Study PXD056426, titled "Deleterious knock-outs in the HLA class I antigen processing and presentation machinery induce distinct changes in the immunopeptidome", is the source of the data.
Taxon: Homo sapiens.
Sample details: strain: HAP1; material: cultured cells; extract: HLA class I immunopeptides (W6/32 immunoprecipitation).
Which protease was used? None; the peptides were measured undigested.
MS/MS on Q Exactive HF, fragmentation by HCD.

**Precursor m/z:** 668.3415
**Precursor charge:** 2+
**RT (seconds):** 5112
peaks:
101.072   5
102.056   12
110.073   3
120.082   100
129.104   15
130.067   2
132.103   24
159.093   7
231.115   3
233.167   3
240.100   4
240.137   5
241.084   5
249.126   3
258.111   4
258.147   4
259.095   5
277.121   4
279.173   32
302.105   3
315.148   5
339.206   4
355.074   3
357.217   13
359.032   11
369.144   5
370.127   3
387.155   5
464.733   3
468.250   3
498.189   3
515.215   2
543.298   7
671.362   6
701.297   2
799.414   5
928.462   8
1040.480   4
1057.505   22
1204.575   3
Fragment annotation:
y1: 132.103
y2: 279.173
b2: 258.147
b3: 357.217
b4: 543.298
b5: 671.362
b6: 799.414
b7: 928.462
b7 2+: 464.733
b8: 1057.505
b9: 1204.575
b2-H2O: 240.137
b3-H2O: 339.206
b8-NH3: 1040.480
int(QE-H2O): 240.100
int(EE-H2O): 241.084
int(EF-CO): 249.126
int(QE): 258.111
int(EE): 259.095
int(EF): 277.121
int(WQ): 315.148
int(QEE-H2O): 369.144
int(QEE): 387.155
int(QQEE): 515.215
imm Q: 101.072
imm E: 102.056
imm F: 120.082
imm W: 159.093
Top candidate: KEVWQQEEFL (confidence 99%)
Modifications: none; Formula: C62H90N14O19; Calculated mass: 1334.6507 Da; Error: +13.3 ppm; Share of listed intensity explained: 85%; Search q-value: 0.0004; Source protein: Kelch-like protein 23 (KLHL23, Q8NBE8); Position in protein: 167-176; Taxon: Homo sapiens